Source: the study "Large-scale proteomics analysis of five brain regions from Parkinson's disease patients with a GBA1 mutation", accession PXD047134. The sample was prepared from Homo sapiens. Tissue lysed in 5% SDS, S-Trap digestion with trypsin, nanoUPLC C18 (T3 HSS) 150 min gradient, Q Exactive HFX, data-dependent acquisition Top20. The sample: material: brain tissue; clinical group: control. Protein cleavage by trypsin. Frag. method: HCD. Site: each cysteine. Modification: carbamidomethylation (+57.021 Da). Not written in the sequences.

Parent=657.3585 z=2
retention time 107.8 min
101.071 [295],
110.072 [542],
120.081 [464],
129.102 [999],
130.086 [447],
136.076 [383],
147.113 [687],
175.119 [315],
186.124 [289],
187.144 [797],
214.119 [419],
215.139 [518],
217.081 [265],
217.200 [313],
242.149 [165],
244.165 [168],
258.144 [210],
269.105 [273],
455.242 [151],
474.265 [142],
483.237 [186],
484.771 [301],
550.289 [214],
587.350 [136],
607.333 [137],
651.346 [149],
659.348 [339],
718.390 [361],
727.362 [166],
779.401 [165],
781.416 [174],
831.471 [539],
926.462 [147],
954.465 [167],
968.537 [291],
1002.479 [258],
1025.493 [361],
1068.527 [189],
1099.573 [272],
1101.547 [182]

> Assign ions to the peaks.
147.113,y(1) +K
474.265,y(4) +NNV
587.350,y(5) +I
718.390,y(6) +M
831.471,y(7) +L
968.537,y(8) +H
484.771,y(8)++
1099.573,y(9) +M
550.289,y(9)++
215.139,b(2) +TI
483.237,b(4) +MH
727.362,b(6) +LM
1068.527,b(9) +INN
129.102,y(1)-H2O
130.086,y(1)-NH3
187.144,a(2)
455.242,a(4)
186.124,internal-NV-CO
214.119,internal-NV
269.105,internal-MH
110.072,immonium H

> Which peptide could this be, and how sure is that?
1. TIMHLMINNVK	99%

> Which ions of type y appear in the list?
y1, y4, y5, y6, y7, y8 and y9.

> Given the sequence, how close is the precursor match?
The m/z should be 657.3571 in theory, so the error is +2.2 ppm.

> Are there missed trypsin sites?
It has none.